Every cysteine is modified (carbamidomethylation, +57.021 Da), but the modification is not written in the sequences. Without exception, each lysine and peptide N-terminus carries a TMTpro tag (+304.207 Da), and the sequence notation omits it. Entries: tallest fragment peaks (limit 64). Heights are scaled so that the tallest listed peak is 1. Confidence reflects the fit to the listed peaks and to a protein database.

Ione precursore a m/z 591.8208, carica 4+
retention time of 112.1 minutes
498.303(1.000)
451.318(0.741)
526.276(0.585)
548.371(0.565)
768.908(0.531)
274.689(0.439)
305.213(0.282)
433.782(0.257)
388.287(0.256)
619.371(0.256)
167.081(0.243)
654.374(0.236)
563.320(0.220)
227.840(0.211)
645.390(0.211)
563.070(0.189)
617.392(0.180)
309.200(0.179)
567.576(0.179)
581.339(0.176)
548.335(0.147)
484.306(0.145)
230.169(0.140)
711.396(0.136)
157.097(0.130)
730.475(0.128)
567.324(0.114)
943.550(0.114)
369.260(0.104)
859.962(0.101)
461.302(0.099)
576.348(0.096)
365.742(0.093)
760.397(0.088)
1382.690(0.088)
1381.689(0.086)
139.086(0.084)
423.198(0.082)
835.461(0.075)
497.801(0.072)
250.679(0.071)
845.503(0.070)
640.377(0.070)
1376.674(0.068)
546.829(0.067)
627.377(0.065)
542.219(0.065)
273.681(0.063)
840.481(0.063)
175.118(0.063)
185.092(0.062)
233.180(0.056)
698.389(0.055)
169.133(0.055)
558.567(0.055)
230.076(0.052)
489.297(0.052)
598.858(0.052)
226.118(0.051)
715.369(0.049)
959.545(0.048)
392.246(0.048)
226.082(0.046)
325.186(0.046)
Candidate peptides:
  KEEPSQNDIS[+79.9663]PK: very high, 99%
Modifications: phosphorylation on S10 | Elemental formula: C81[13C]21H170N19[15N]6O35P | Monoisotopic mass: 2363.2555 Da | Bonds covered: 10 of 11 | Protein match: Nucleolar RNA helicase 2 (DDX21, Q9NR30) | Residues: 80-91 | Order taken from the database: S5-Q6
Fragment annotation: y1 at 451.318, y2 at 548.371, y2(2+) at 274.689, y3 at 715.369, b1(2+) at 369.260, b2(2+) at 433.782, b3(2+) at 498.303, b4(2+) at 546.829, b6(2+) at 654.374, b7(2+) at 711.396, b8(2+) at 768.908, y3-H3PO4 at 617.392, y3-H3PO4(2+) at 309.200, y4-H3PO4 at 730.475, y4-H3PO4(2+) at 365.742, y5-H3PO4 at 845.503, y6-H3PO4 at 959.545, b3-H2O(2+) at 489.297, b5-H2O(2+) at 581.339, b8-NH3(2+) at 760.397, b10-H3PO4(2+) at 859.962, parent-H3PO4(4+) at 567.324, internal PS-CO at 157.097, internal PS-H2O at 167.081, internal PS at 185.092, internal ND at 230.076, internal PSQND at 542.219, whole tag at 305.213, parent-H3PO4(4+) iso1 at 567.576

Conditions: The sample was taken from Homo sapiens. Recorded for this sample: method: TMTpro 18-plex, Orbitrap HCD MS2. Proteins were subjected to digestion with trypsin. Which fragmentation method? HCD.